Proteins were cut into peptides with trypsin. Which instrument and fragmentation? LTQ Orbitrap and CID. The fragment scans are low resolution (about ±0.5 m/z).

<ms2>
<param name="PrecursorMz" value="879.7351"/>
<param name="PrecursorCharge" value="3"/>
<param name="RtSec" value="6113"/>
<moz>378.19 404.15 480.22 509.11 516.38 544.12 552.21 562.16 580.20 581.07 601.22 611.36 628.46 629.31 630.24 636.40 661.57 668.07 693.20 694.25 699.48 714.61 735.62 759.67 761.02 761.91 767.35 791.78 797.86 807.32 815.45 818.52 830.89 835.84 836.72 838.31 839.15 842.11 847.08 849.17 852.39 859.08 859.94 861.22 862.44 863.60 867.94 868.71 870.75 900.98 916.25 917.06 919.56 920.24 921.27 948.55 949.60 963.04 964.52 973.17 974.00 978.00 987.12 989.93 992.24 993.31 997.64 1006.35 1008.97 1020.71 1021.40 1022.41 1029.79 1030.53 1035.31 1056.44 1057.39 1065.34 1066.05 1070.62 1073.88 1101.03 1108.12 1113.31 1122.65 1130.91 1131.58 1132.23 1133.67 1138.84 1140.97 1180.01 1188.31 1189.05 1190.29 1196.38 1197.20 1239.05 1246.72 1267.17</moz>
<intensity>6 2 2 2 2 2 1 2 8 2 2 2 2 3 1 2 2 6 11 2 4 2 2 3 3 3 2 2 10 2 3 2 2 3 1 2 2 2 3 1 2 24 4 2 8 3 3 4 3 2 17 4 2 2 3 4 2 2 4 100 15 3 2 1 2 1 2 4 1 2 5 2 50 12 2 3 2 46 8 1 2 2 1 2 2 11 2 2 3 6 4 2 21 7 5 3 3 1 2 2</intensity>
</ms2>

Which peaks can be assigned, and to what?
378.19	b3
509.11	b4
562.16	b5-H2O
580.20	b5
581.07	b5 M+1
668.07	y11++
693.20	b6
694.25	b6 M+1
761.02	y12++
815.45	y6
859.08	y14++
916.25	y15++
921.27	b8
973.17	y16++
1029.79	y17++
1065.34	y18++
1130.91	y19++
1188.31	y20++

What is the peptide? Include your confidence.
1. DM(+15.99)DMAINNPVWGLYDAPWKNDR: 90%
2. DMDM(+15.99)AINNPVWGLYDAPWKNDR: 5%
The doubt is over which residue is modified.

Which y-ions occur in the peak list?
y6, y11, y12, y14, y15, y16, y17, y18, y19 and y20.

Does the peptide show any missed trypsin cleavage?
Yes; the enzyme missed 1, after K19.